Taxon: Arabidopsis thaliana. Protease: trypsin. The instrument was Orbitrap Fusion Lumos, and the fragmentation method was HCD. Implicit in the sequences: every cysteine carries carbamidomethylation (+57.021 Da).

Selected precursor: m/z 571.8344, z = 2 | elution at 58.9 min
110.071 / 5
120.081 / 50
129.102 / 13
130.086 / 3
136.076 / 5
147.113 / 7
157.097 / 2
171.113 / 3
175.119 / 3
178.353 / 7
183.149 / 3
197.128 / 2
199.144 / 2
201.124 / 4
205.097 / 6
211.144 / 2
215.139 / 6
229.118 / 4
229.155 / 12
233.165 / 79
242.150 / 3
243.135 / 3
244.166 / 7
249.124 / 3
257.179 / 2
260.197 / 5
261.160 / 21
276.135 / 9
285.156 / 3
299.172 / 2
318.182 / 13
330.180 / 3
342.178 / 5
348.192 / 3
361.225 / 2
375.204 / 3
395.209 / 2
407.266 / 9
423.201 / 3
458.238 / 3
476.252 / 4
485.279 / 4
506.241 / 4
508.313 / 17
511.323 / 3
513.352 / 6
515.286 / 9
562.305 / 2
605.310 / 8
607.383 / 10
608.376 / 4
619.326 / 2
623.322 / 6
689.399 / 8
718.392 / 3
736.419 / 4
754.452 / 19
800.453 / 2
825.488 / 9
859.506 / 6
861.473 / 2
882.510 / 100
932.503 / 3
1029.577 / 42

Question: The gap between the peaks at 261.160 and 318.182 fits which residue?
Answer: Gap of 57.022 observed, consistent with residue mass 57.021 for glycine (G).

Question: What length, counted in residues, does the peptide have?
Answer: Number of residues: 10.

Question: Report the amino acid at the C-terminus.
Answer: K (lysine).

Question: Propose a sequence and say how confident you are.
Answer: IFGAFVTFLK [secure, 99%]

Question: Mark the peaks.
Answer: 120.081 (F immonium), 129.102 (y1-H2O), 130.086 (y1-NH3), 147.113 (y1), 201.124 (int VT), 205.097 (int FG), 233.165 (a2), 249.124 (int TF), 260.197 (y2), 261.160 (b2), 276.135 (int FGA), 318.182 (b3), 330.180 (int FVT-H2O), 348.192 (int FVT), 375.204 (int GAFV), 407.266 (y3), 423.201 (int FGAF), 508.313 (y4), 607.383 (y5), 718.392 (b7-H2O), 754.452 (y6), 825.488 (y7), 882.510 (y8), 1029.577 (y9)